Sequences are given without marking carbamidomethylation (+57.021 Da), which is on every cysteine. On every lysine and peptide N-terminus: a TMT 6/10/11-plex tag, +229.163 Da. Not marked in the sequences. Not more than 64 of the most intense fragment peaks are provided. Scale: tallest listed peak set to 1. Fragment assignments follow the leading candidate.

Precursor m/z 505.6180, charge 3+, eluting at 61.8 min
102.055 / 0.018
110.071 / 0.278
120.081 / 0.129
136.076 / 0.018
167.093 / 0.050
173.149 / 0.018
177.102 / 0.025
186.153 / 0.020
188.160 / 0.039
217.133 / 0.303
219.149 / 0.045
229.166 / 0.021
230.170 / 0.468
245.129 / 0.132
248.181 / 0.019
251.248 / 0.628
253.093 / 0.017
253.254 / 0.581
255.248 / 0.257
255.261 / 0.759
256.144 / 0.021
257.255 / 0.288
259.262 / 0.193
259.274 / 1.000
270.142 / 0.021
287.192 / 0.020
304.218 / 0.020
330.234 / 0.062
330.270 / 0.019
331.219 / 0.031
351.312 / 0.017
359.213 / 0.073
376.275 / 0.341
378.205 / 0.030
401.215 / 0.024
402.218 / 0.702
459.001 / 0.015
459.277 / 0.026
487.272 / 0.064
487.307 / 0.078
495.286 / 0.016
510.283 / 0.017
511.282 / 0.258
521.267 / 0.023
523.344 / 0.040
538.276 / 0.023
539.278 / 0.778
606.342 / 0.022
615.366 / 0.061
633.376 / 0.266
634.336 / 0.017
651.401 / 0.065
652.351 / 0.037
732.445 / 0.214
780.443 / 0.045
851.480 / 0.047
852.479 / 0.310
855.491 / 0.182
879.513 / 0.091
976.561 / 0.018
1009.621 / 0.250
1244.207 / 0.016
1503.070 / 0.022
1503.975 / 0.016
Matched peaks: 376.275 [y1 +K] | 633.376 [y3 +EQ] | 732.445 [y4 +V] | 879.513 [y5 +F] | 976.561 [y6 +P] | 287.192 [b1 +G] | 402.218 [b2 +D] | 539.278 [b3 +H] | 270.142 [b3^2] | 487.307 [y2-NH3] | 615.366 [y3-H2O] | 521.267 [b3-H2O] | 511.282 [a3] | 102.055 [imm E] | 110.071 [imm H] | 120.081 [imm F] | 230.170 [intact tag]
Best hit: GDHPFVEQK (very high, 99%)
Mods: only the fixed ones | Molecular formula: C63[13C]8H109N15[15N]2O19 | Monoisotopic mass: 1513.8295 Da | Intensity explained: 39% | Bond coverage: 7 of 8 | Neutral mass: 1513.832 Da | Residues the ladder does not order: E7-Q8

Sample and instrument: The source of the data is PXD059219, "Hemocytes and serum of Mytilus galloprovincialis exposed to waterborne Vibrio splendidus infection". Sample origin: Mytilus galloprovincialis. Experimental condition: run type: fraction series; material: hemocytes; tmt mix: 5 control and 5 Vibrio splendidus infected pools; fraction: high pH fraction 4. The enzyme used for digestion was trypsin. Run on LTQ Orbitrap Elite.